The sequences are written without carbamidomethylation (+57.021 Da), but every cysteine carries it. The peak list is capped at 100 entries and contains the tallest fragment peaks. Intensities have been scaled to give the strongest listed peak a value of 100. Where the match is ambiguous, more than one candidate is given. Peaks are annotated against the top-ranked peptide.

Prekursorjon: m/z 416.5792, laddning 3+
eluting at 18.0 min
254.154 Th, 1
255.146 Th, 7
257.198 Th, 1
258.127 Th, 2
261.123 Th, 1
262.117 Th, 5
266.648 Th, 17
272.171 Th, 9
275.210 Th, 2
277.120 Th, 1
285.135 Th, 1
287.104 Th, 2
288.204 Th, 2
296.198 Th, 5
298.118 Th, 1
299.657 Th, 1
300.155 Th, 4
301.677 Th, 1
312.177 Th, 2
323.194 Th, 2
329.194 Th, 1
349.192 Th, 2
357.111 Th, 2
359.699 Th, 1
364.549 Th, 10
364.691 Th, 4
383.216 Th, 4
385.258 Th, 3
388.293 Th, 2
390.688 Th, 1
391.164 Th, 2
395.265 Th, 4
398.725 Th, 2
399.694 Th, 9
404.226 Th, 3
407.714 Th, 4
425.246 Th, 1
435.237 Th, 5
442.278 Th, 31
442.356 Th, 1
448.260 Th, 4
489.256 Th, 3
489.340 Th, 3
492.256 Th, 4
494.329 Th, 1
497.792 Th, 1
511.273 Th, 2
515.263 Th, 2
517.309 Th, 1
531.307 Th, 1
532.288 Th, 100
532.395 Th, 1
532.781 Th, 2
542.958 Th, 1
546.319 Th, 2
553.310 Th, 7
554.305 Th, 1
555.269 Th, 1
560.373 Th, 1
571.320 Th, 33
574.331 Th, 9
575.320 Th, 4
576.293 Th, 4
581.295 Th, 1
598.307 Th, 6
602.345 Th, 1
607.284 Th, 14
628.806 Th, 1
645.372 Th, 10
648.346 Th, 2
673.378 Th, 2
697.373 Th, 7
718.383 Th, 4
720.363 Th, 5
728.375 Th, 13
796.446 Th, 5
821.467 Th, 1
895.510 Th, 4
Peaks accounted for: 312.177 = y2 +HR | 383.216 = y3 +A | 511.273 = y4 +Q | 598.307 = y5 +S | 299.657 = y5++ | 697.373 = y6 +V | 349.192 = y6++ | 796.446 = y7 +V | 398.725 = y7++ | 895.510 = y8 +V | 448.260 = y8++ | 497.792 = y9++ +V | 546.319 = y10++ +P | 364.549 = y10+++ | 254.154 = b3 +GVP
Candidate sequences:
* GVPVVVVSQAHR | probable, 90%
Modified residues: none
Calculated monoisotopic mass: 1246.7146 Da
Cleavages seen: 9 of 11
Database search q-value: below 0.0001
Protein match: asparaginase (ansA, Q1D1X2)
Location: 258-269
Protein's organism: Myxococcus xanthus
Precursor neutral mass: 1246.716 Da
Likely co-fragmented peptide: NFEGPLR/2 at m/z 416.72, with 262.117 = b2 | 288.204 = y2 | 385.258 = y3 | 391.164 = b3 | 442.278 = y4 | 571.320 = y5

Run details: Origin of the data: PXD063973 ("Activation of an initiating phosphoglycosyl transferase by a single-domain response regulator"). The origin of the sample is Myxococcus xanthus DK 1622. Conditions of this sample: strain: DK1622 background; material: cells. The digestion used trypsin. Acquisition details: instrument Orbitrap Exploris 480, fragmentation HCD.